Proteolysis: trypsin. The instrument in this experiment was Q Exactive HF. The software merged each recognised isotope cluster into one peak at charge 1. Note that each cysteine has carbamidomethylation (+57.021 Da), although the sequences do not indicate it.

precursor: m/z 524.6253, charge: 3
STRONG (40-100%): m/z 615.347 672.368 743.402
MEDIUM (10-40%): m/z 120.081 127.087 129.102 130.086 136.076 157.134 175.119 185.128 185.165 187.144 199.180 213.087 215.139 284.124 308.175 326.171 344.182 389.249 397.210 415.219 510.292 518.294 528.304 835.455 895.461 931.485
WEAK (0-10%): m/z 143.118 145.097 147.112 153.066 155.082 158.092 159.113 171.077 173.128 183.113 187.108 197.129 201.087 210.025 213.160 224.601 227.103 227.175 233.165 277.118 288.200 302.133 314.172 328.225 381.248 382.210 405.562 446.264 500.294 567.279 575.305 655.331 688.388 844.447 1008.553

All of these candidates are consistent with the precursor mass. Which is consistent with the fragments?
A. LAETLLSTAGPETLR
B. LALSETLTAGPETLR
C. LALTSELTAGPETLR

A fits best. Matched fragment ions of the b and y series: 14 for A, 10 for B and 10 for C.

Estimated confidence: 99%
Annotated peaks:
m/z 175.119: y(1)
m/z 288.200: y(2)
m/z 389.249: y(3)
m/z 518.294: y(4)
m/z 615.347: y(5)
m/z 308.175: y(5)++
m/z 672.368: y(6)
m/z 743.402: y(7)
m/z 844.447: y(8)
m/z 931.485: y(9)
m/z 185.128: b(2)
m/z 314.172: b(3)
m/z 415.219: b(4)
m/z 528.304: b(5)
m/z 158.092: y(1)-NH3
m/z 397.210: b(4)-H2O
m/z 510.292: b(5)-H2O
m/z 157.134: a(2)
m/z 127.087: internal-GP-CO
m/z 155.082: internal-GP
m/z 187.144: internal-TL-CO
m/z 197.129: internal-TL-H2O
m/z 199.180: internal-LL-CO
m/z 201.087: internal-AE
m/z 215.139: internal-TL
m/z 227.103: internal-PE
m/z 227.175: internal-LL
m/z 284.124: internal-GPE
m/z 302.133: internal-AET
m/z 326.171: internal-ETL-H2O
m/z 328.225: internal-TLL
m/z 344.182: internal-ETL